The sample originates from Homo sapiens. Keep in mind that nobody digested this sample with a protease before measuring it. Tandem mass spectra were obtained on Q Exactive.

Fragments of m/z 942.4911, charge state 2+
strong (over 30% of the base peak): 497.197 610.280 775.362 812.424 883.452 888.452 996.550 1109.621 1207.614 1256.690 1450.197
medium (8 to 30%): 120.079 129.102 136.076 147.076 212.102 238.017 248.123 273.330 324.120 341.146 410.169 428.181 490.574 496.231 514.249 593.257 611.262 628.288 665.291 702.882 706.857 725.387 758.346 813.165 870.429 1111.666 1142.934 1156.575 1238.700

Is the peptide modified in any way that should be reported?
No, none to report.

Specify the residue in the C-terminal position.
Glutamine, i.e. Q.

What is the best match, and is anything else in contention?
NPESSLFIIASKTFTTQ (0.99)

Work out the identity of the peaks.
147.076  y1
248.123  y2
496.231  y4
725.387  y6
812.424  y7
883.452  y8
996.550  y9
1109.621  y10
1256.690  y11
212.102  b2
341.146  b3
428.181  b4
628.288  b6
775.362  b7
888.452  b8
1238.700  y11-H2O
324.120  b3-NH3
410.169  b4-H2O
497.197  b5-H2O
610.280  b6-H2O
611.262  b6-NH3
758.346  b7-NH3
870.429  b8-H2O
514.249  int PESSL
120.079  imm F

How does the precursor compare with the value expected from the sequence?
m/z (calc) = 942.4911; error = 0.0 ppm.